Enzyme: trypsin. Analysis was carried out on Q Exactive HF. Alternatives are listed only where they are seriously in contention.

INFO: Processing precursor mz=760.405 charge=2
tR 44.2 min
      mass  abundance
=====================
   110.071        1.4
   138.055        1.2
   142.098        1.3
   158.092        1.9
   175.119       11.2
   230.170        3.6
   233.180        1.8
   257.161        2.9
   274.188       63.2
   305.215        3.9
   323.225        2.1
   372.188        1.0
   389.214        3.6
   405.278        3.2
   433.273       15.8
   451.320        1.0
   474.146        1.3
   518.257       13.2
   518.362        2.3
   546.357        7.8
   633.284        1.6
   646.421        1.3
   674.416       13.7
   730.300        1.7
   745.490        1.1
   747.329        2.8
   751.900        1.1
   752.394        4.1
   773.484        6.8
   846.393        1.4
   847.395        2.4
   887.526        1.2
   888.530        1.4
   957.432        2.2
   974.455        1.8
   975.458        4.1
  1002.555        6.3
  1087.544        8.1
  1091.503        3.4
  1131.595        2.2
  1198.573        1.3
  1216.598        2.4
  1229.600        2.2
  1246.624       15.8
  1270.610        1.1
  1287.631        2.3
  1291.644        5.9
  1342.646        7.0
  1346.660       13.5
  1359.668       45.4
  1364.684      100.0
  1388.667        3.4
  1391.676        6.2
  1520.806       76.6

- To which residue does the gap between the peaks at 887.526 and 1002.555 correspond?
  The gap amounts to 115.029; the matching residue is aspartate (D) at residue mass 115.027.

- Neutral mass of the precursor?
  In daltons, 1518.795, from (m/z − 1.00728) × 2.

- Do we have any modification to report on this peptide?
  Yes, the peptide bears a TMTpro tag on the N-terminus.

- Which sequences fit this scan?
  (+304.21)-QIQVNDEDVR [firm, 99%]

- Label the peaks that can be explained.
  175.119 = y1, 274.188 = y2, 389.214 = y3, 518.257 = y4, 633.284 = y5, 747.329 = y6, 846.393 = y7, 974.455 = y8, 1087.544 = y9, 433.273 = b1, 546.357 = b2, 674.416 = b3, 773.484 = b4, 887.526 = b5, 1002.555 = b6, 1131.595 = b7, 1246.624 = b8, 158.092 = y1-NH3, 257.161 = y2-NH3, 372.188 = y3-NH3, 730.300 = y6-NH3, 957.432 = y8-NH3, 1229.600 = b8-NH3, 405.278 = a1, 518.362 = a2, 646.421 = a3, 745.490 = a4, 474.146 = int(NDED), 305.215 = intact tag, 888.530 = b5+i